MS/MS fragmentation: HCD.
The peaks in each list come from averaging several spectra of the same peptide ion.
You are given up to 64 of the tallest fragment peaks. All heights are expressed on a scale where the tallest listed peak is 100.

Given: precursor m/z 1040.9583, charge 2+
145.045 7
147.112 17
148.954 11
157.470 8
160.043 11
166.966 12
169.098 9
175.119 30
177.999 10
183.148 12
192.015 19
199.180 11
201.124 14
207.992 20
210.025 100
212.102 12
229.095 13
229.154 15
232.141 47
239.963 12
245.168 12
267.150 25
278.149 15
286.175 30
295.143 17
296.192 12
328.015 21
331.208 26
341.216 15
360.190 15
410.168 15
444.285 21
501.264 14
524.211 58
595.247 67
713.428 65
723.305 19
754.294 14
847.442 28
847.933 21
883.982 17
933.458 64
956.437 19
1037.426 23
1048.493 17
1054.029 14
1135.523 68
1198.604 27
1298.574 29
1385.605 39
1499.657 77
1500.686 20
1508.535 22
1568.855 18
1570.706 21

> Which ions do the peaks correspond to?
175.119 = y1+, 232.141 = y2+, 267.150 = a2+, 295.143 = b2+, 331.208 = y3+, 410.168 = b3+, 444.285 = y4+, 933.458 = y9+, 1048.493 = y10+, 1135.523 = y11+, 1298.574 = y12+, 1385.605 = y13+, 1499.657 = y14+, 1570.706 = y15+

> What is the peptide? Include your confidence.
FFDTANSYSDGSSEEIVGR (high, 99%)

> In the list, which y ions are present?
y1, y2, y3, y4, y9, y10, y11, y12, y13, y14 and y15.

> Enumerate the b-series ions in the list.
b2 and b3.

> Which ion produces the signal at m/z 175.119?
m/z 175.119 is identified as y1+, representing the last residue (R), charge 1+.

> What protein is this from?
1-deoxyxylulose-5-phosphate synthase YajO (yajO, P77735), residues 54 to 72.